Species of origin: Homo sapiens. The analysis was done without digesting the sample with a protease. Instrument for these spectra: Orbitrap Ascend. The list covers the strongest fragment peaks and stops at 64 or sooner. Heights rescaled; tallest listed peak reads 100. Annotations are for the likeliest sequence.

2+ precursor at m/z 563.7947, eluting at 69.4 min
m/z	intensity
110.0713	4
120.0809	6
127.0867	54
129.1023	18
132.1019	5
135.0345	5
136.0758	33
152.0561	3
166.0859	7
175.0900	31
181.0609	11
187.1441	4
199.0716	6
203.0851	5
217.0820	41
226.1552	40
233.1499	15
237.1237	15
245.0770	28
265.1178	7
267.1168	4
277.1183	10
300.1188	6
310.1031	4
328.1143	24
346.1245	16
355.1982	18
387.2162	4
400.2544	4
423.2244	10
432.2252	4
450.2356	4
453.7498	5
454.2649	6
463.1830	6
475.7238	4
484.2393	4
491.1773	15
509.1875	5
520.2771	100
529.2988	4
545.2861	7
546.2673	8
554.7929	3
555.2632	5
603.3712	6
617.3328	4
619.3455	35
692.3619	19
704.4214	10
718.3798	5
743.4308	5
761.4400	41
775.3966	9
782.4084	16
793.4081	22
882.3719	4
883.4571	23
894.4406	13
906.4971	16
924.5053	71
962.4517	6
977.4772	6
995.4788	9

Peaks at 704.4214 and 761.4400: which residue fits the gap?
The match is glycine (G): gap 57.0186, residue mass 57.0215.

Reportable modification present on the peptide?
None to report.

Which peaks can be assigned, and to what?
132.1019: y1, 233.1499: y2, 603.3712: y5, 704.4214: y6, 761.4400: y7, 924.5053: y8, 203.0851: b2, 894.4406: b8, 995.4788: b9, 743.4308: y7-H2O, 906.4971: y8-H2O, 453.7498: y8-H2O++, 977.4772: b9-H2O, 175.0900: a2, 554.7929: precursor-H2O++, 400.2544: int(GTKL), 450.2356: int(YGTK), 136.0758: immonium Y

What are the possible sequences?
AMYGTKLETI (prob. 0.99)

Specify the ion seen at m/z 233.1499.
The m/z 233.1499 peak is y2, meaning the last 2 residues (TI), charge 1+.

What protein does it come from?
Peripheral plasma membrane protein CASK (CASK, O14936), residues 814 to 823.